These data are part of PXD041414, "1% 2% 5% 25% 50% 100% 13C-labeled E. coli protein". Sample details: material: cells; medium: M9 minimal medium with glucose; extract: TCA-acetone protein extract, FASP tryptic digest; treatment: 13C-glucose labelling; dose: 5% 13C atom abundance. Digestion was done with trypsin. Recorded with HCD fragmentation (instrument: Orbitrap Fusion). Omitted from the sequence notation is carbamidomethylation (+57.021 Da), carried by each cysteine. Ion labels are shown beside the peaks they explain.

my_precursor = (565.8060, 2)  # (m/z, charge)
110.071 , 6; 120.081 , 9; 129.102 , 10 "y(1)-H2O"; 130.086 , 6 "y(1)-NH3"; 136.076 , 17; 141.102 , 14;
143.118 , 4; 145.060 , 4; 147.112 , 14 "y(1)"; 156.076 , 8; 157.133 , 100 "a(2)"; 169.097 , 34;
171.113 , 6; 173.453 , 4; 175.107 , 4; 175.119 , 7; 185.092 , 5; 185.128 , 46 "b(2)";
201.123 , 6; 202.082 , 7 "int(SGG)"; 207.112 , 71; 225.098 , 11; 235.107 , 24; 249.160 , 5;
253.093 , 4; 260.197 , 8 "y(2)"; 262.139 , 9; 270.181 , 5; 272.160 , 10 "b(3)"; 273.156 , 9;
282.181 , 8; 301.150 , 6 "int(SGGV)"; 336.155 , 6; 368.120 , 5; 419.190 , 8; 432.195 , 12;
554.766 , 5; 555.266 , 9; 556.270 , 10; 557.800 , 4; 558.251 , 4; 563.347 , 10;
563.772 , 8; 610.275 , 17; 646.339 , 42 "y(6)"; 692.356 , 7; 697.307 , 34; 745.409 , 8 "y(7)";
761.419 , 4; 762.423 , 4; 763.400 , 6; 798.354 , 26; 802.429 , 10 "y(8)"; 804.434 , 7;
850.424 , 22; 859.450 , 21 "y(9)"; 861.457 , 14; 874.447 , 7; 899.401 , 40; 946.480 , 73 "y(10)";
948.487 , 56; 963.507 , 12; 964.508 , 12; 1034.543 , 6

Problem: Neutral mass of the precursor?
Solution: 1129.597 Da; that is (m/z − 1.00728) times 2.

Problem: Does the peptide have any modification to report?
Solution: Modifications to report: none.

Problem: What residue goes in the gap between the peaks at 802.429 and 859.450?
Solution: Observed 57.021, residue mass 57.021, matched to glycine (G).

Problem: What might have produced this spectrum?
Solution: {"ALSGGVGAEELK": "secure, 99%"}

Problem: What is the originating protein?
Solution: Dye-decolorizing peroxidase YfeX (yfeX, Q8XBI9), residues 66 to 77 (not unique: other genes encoding it, 1).

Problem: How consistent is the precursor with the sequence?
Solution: The expected m/z is 565.8062, making the error -0.4 ppm.

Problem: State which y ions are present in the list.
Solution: y1, y2, y6, y7, y8, y9 and y10.

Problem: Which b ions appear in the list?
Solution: b2 and b3.